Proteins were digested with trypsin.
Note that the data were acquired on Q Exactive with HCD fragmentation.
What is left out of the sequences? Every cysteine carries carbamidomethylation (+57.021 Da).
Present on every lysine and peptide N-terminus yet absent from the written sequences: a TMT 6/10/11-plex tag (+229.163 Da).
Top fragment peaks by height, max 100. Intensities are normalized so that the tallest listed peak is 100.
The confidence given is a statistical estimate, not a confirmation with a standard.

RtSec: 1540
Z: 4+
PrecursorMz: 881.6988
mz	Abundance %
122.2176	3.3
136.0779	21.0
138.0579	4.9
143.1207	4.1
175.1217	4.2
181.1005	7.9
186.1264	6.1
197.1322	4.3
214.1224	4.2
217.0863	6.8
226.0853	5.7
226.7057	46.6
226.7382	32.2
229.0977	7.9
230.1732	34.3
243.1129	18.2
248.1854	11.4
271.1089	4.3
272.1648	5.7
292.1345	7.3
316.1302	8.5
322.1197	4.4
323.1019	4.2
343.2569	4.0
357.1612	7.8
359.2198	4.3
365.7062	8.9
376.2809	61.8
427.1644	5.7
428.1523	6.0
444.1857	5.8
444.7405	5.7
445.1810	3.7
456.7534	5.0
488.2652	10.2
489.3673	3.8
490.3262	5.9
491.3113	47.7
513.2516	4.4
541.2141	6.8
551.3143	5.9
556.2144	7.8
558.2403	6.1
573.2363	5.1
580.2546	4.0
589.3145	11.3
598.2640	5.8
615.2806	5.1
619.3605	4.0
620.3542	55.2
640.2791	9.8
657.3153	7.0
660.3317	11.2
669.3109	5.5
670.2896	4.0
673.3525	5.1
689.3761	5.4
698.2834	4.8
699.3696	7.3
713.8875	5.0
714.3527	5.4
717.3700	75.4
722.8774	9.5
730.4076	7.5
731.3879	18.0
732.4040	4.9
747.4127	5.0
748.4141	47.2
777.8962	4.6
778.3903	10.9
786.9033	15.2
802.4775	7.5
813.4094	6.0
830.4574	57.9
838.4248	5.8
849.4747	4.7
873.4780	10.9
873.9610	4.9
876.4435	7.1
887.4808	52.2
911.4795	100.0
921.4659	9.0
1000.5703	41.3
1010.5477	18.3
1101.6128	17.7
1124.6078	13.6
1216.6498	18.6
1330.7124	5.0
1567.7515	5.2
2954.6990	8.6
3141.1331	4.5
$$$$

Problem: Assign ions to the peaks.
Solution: y5 911.4795, b4 717.3700, y1 376.2809, b5 830.4574, y3 620.3542, b6 887.4808, y2 491.3113, y4 748.4141, b7 1000.5703, whole tag 230.1732, Imm-Y 136.0779, b9 1216.6498, y6 1010.5477, internal NQ 243.1129, y4-NH3 731.3879, b8 1101.6128, y7 1124.6078, b3 589.3145, b2 488.2652, y4-H2O²⁺ 365.7062, internal SGGN 316.1302, internal NN 229.0977, internal NNQ 357.1612, y4-H2O 730.4076, internal YQ 292.1345, b4-H2O 699.3696, internal TD 217.0863, internal NV-CO 186.1264, internal GLT 272.1648, a4 689.3761, y12 1567.7515, b10 1330.7124, b1 359.2198, internal NV 214.1224, internal TDNN 445.1810

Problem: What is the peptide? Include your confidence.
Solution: EETQIGLTDNNQIDGVSGGNQNVYQEDK
Probability: 0.99

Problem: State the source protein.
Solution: (thale cress) hypothetical protein (AXX17_At5g17500, A0A178URH6), residues 495 to 522 (not unique: other genes encoding it, 1).

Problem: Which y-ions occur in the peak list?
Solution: y1, y2, y3, y4, y5, y6, y7 and y12.

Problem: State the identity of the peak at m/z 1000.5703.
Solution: The signal at m/z 1000.5703 is annotated b7: the first 7 residues (EETQIGL), charge 1+.

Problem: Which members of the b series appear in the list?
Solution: b1, b2, b3, b4, b5, b6, b7, b8, b9 and b10.